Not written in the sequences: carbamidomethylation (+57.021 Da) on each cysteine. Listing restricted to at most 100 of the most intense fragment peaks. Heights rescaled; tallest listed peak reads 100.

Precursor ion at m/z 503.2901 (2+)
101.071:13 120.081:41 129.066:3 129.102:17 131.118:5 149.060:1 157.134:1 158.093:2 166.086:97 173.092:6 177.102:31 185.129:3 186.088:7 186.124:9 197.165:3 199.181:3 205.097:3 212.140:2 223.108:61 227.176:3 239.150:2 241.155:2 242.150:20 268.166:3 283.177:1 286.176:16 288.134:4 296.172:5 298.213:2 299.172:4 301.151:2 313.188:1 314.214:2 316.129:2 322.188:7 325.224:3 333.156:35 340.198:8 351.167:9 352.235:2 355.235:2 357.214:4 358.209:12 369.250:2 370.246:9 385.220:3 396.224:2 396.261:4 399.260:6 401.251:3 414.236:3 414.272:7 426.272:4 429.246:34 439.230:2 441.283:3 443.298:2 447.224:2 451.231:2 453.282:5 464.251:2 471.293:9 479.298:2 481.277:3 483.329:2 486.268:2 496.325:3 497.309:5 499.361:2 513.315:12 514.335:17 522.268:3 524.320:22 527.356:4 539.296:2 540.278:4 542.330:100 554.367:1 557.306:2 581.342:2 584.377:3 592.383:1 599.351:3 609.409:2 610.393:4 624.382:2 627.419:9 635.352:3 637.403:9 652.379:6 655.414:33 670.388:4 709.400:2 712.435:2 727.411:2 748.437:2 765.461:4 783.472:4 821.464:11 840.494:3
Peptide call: AGKTAIIQGF
Confidence in the match: 99%
Elemental formula: C46H76N12O13 | Calculated monoisotopic mass: 1004.5655 Da | Error: +0.2 ppm | Explained intensity: 73% | Bonds covered: 7 of 9 | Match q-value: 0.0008 | Taxon: Caenorhabditis elegans | Residues the ladder does not order: A1-G2, K3-T4
Fragment matches: 101.071: a2; 120.081: imm(F); 129.066: b2; 157.134: int(AI-CO); 158.093: int(QG-CO); 166.086: y1; 173.092: int(TA); 185.129: int(AI); 186.088: int(QG); 186.124: int(GK); 199.181: int(II-CO); 205.097: y2-H2O; 223.108: y2; 227.176: int(II); 239.150: b3-H2O; 242.150: int(IQ); 268.166: int(TAI-H2O); 286.176: int(TAI); 298.213: int(AII); 299.172: int(IQG); 333.156: y3-H2O; 340.198: b4-H2O; 351.167: y3; 355.235: int(IIQ); 358.209: b4; 399.260: int(TAII); 401.251: a5; 414.272: int(KTAI); 426.272: int(AIIQ); 429.246: b5; 447.224: y4-NH3; 464.251: y4; 514.335: a6; 524.320: b6-H2O; 542.330: b6; 627.419: a7; 637.403: b7-H2O; 655.414: b7; 765.461: b8-H2O; 783.472: b8; 840.494: b9

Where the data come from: The biological material was derived from Caenorhabditis elegans. Recorded for this sample: strain: syp-4::ha(ie29); gfp::cosa-1(meIs8); genotype: HA-tagged SYP-4, GFP-tagged COSA-1; material: meiotic nuclei from germline; time: young adult (48 hours after L1); medium: peptone-enriched nematode growth medium with E. coli OP50; treatment: bait: anti-HA antibody (SYP-4::HA); extract: anti-HA immunoprecipitation, in-gel digestion. Protease for the digest: chymotrypsin.